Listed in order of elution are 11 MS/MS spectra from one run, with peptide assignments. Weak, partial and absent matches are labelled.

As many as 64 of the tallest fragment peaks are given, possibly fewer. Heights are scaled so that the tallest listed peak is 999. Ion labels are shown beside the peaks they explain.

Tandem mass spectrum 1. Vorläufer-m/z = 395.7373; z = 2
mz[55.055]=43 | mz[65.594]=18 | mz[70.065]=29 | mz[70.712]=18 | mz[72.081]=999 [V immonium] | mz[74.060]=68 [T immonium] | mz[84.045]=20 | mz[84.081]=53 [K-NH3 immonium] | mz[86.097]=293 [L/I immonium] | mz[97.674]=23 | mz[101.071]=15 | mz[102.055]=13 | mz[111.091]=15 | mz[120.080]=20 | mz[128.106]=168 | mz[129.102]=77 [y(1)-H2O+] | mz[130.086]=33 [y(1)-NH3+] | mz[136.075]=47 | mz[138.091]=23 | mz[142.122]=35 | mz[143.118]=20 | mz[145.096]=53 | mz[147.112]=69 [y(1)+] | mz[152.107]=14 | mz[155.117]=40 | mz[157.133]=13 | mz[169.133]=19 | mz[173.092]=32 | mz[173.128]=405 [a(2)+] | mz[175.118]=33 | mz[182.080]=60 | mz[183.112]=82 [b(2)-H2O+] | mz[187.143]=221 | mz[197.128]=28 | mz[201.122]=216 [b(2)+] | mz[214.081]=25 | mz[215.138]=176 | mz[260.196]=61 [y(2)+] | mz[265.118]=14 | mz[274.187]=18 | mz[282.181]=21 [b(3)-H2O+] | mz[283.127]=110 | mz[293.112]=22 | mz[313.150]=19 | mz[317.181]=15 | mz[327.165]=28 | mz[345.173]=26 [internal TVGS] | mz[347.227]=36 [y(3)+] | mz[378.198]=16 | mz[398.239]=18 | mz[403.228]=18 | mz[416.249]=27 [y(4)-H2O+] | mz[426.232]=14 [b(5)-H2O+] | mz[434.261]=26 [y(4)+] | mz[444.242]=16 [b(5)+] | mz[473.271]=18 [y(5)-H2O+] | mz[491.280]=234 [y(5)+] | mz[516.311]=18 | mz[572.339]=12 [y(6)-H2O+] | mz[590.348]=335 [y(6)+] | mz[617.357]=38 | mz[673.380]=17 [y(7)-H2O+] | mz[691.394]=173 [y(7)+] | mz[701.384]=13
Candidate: VTVGSSLK
Assignment confidence: near certain

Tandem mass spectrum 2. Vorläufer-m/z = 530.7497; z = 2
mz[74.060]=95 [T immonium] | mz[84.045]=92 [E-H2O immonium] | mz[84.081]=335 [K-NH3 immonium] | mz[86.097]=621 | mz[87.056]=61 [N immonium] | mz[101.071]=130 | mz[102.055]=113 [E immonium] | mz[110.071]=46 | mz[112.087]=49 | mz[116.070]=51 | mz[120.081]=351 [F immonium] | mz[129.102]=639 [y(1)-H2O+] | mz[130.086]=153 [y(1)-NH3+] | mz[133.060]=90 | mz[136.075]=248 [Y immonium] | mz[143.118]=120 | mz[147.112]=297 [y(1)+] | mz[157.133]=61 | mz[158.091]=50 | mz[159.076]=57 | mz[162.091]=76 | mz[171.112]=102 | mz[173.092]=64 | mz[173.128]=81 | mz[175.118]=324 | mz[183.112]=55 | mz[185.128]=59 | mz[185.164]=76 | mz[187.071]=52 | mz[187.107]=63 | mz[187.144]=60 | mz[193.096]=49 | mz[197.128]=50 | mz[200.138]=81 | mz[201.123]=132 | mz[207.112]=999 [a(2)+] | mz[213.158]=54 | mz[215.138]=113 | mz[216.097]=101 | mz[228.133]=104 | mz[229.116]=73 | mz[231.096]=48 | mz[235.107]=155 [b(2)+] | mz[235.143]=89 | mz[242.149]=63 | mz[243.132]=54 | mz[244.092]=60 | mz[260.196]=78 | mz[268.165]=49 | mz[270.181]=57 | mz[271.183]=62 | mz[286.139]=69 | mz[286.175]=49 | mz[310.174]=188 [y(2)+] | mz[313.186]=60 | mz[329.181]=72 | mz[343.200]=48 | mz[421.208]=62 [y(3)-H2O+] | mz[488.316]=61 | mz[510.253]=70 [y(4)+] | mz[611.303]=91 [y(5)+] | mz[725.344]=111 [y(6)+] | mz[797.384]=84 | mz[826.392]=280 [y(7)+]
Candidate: SFTNTAEYK
Assignment confidence: very likely

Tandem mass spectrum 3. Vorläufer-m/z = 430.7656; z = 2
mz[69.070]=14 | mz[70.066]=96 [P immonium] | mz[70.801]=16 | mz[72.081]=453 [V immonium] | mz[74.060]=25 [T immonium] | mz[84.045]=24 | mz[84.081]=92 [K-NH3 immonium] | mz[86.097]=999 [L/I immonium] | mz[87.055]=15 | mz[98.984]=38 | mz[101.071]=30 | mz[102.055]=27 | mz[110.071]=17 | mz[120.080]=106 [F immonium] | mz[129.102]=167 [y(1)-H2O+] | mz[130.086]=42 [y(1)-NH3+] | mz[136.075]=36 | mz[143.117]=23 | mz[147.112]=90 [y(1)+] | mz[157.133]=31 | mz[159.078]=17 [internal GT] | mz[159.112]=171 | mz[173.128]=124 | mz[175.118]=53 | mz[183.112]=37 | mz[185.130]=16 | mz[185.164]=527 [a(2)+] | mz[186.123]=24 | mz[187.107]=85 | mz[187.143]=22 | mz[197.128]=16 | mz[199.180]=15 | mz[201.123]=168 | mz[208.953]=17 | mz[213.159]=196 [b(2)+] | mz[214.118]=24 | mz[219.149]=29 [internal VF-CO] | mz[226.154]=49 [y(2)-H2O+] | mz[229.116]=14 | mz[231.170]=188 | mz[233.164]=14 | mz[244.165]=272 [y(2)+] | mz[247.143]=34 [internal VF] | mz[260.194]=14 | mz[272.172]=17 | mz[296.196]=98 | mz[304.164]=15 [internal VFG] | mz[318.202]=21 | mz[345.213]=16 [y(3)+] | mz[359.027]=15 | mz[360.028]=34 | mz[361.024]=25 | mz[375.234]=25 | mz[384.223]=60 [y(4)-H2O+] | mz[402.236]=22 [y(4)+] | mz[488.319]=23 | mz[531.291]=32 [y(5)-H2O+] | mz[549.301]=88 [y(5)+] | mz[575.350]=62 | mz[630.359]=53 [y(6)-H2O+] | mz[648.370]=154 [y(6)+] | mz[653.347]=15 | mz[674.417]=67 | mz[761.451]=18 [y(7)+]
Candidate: VIVFGTPK
Assignment confidence: near certain

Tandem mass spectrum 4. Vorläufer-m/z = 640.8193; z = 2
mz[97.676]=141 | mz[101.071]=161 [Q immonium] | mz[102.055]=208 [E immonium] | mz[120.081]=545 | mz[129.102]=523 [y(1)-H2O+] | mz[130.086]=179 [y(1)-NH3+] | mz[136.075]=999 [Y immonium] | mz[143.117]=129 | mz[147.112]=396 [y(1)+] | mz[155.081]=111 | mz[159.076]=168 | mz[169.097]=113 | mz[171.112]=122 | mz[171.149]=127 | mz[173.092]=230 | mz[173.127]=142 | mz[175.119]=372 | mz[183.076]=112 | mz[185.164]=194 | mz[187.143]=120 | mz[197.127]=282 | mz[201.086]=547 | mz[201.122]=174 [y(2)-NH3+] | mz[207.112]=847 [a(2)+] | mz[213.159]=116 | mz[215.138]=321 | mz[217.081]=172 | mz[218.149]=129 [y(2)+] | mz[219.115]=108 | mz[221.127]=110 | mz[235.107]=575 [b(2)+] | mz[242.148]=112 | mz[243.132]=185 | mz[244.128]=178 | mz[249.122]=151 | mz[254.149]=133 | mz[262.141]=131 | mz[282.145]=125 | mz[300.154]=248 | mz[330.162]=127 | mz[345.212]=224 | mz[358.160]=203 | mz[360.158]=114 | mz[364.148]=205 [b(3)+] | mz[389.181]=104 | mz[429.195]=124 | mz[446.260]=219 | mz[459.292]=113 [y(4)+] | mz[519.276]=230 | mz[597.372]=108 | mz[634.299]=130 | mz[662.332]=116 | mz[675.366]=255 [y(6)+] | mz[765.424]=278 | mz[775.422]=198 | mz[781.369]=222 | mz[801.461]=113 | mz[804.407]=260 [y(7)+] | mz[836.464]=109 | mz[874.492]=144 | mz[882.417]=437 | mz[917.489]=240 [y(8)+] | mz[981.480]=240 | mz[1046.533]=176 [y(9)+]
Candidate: AYELESELQAK
Assignment confidence: very likely

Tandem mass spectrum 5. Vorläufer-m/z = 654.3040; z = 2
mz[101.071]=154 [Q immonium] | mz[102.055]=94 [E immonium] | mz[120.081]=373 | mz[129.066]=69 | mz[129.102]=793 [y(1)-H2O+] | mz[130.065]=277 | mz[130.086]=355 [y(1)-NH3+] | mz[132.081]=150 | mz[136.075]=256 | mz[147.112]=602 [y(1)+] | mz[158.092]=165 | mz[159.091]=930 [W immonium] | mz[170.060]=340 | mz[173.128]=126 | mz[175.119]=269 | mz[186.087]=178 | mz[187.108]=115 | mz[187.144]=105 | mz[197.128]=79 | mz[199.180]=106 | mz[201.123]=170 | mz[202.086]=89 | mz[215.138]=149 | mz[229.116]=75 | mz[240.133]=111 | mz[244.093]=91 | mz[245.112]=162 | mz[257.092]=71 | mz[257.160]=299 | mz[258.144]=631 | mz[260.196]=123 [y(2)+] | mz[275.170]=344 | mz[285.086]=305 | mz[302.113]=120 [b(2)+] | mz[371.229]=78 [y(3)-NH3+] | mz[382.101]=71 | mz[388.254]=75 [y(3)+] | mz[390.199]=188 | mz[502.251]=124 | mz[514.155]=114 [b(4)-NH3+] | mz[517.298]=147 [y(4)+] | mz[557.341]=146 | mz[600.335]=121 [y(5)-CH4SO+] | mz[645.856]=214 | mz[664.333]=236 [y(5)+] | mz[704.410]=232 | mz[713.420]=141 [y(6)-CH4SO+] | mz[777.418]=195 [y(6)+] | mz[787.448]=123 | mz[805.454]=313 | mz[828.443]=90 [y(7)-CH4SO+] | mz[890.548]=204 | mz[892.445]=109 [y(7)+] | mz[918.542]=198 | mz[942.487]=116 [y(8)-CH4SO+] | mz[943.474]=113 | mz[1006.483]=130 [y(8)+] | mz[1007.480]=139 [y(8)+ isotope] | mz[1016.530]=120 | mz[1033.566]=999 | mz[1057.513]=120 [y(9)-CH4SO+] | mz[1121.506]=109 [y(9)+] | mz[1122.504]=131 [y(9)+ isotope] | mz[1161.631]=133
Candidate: WDNDLM[Oxidation]EQLK
Assignment confidence: very likely

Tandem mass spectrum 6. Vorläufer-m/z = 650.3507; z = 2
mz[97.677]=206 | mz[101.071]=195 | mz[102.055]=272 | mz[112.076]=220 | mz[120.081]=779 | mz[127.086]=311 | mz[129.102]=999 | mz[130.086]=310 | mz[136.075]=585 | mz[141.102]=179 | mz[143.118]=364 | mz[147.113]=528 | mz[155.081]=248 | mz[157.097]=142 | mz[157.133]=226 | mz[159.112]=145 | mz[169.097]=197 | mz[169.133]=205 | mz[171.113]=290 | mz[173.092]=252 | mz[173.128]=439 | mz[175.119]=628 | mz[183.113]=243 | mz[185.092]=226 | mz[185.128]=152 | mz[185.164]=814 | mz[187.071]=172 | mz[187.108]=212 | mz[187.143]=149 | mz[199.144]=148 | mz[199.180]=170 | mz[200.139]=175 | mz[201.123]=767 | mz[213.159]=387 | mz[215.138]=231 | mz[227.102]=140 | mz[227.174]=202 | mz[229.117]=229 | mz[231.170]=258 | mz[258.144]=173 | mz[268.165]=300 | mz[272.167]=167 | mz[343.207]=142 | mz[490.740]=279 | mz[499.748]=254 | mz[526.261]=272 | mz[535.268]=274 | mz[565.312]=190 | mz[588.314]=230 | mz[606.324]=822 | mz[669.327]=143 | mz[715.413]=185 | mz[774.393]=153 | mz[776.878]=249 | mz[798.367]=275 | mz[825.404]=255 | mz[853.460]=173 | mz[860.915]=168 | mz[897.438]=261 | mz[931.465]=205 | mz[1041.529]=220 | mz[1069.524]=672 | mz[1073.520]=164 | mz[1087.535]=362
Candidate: unidentified

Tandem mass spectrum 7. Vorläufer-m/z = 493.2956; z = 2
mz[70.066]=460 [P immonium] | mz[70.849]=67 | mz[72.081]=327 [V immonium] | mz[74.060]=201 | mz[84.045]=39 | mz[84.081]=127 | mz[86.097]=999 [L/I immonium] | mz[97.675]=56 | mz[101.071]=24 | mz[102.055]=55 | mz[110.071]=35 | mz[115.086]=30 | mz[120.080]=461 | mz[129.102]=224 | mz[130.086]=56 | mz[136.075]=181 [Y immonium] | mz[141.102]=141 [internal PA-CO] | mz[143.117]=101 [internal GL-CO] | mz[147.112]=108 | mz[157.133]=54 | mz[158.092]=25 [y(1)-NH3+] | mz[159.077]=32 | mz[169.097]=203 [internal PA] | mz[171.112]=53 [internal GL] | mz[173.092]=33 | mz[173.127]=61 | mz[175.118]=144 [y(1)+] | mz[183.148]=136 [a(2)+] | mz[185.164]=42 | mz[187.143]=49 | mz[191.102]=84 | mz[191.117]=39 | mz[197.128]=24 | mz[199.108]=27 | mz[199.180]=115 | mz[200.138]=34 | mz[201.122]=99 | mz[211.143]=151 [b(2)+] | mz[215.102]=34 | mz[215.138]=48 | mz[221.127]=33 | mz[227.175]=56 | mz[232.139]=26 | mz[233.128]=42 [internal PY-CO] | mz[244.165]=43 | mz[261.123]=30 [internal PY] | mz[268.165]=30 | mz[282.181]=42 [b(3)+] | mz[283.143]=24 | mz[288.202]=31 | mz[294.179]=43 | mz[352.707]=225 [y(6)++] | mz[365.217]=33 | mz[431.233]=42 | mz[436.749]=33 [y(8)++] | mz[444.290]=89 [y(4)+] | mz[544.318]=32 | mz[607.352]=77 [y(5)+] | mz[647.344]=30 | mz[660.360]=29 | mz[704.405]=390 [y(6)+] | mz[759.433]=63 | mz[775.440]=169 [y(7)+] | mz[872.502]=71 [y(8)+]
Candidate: LPAPYGLVR
Assignment confidence: very likely

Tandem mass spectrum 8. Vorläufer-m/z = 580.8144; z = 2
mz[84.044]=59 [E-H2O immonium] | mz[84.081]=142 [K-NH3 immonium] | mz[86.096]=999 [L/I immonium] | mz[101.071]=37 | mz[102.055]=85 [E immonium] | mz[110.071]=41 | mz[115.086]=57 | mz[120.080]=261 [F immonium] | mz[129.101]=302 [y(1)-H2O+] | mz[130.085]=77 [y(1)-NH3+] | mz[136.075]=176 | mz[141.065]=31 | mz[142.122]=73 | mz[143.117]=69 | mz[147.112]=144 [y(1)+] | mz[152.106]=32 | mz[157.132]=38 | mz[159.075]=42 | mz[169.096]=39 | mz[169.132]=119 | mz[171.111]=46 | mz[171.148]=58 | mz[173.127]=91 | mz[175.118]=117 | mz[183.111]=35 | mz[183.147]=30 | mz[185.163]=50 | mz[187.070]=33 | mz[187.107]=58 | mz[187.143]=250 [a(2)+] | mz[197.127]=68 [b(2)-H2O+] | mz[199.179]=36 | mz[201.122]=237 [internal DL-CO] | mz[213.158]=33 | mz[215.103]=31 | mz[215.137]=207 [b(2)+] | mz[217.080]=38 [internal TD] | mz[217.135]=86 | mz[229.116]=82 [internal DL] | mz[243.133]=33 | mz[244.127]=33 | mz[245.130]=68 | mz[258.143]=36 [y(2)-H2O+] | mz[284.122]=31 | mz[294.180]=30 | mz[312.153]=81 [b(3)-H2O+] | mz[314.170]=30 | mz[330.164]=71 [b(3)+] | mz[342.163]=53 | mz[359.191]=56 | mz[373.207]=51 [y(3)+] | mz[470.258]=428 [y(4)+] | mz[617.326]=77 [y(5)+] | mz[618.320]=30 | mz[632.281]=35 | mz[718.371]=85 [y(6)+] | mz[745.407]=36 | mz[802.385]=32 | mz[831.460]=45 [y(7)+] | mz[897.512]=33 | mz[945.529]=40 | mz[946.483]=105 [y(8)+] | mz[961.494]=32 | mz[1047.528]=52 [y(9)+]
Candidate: LTDLTFPPEK
Assignment confidence: near certain

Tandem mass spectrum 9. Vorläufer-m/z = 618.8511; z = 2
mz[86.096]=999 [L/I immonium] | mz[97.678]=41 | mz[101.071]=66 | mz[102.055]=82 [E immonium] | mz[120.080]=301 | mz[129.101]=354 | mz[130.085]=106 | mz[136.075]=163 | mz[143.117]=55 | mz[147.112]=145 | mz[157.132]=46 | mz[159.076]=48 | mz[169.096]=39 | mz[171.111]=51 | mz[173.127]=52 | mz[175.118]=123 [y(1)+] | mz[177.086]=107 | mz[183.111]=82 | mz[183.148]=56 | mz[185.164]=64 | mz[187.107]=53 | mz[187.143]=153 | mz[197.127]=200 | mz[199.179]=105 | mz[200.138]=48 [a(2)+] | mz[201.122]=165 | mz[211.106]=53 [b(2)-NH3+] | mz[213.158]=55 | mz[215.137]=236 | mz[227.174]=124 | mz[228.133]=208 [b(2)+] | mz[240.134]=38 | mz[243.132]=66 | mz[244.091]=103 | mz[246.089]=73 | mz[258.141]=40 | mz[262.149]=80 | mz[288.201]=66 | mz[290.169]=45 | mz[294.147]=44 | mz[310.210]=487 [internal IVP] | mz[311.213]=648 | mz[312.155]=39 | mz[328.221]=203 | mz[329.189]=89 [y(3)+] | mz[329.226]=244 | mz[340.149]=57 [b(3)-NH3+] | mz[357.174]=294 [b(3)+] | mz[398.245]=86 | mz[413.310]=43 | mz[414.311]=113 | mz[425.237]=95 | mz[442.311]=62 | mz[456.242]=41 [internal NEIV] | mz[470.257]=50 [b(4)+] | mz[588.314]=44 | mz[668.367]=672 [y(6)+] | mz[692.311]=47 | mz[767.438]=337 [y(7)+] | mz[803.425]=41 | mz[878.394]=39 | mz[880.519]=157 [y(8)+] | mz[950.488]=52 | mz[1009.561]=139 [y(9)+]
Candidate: LNEIVPIEGPR
Assignment confidence: very likely

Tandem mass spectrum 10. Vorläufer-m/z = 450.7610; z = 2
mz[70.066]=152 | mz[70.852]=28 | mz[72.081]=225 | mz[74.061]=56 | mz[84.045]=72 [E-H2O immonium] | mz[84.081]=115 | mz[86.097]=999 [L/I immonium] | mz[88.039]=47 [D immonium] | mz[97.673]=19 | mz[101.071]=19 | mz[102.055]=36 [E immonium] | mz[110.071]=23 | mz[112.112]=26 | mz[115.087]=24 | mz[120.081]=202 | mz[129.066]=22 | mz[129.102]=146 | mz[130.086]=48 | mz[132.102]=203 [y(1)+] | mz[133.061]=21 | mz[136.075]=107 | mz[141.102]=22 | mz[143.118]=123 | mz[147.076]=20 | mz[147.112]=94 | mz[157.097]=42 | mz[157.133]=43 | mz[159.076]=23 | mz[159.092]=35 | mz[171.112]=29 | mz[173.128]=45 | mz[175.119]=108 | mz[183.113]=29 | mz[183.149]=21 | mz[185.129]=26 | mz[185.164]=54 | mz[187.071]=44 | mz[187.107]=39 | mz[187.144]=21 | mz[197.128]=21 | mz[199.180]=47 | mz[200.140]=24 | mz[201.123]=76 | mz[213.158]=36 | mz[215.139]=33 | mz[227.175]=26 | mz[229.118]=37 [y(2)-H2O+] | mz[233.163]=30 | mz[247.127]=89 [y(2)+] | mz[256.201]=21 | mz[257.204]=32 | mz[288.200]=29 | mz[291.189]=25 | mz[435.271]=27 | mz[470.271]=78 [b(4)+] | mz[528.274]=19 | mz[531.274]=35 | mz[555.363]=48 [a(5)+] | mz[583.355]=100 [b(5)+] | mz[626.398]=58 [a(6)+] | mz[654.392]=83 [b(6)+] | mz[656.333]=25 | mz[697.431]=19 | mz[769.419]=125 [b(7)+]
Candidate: ARELLADL
Assignment confidence: toss-up

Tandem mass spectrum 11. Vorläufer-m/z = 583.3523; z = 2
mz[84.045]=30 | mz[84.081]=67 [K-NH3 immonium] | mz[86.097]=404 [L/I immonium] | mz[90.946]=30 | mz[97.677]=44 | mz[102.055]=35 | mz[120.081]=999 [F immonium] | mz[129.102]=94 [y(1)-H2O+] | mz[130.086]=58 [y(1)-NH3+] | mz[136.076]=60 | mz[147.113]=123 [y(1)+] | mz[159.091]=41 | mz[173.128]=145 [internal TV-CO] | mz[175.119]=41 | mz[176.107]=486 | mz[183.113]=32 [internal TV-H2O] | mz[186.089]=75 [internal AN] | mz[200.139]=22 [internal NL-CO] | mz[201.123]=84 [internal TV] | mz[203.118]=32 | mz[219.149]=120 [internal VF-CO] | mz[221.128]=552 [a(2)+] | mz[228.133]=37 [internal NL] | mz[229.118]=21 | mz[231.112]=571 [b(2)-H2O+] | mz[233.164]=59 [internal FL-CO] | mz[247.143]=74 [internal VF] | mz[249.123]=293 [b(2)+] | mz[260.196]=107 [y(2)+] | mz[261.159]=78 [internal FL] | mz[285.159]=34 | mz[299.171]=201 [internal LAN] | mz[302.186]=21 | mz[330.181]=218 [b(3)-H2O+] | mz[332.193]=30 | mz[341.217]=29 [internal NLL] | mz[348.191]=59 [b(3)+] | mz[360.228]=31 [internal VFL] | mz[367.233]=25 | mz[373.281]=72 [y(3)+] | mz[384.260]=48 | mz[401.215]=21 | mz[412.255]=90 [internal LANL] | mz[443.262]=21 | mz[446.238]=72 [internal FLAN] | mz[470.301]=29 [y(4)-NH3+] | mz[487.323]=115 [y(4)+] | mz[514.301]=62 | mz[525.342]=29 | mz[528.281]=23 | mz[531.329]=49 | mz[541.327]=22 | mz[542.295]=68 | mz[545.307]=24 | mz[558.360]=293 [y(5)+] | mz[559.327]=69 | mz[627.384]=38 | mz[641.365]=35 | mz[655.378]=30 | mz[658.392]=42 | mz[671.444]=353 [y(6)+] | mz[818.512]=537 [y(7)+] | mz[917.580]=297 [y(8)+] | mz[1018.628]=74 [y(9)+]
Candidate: FTVFLANLLK
Assignment confidence: near certain

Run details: Cleaved with trypsin. Fragmentation was carried out by HCD, with Q Exactive Plus as the instrument.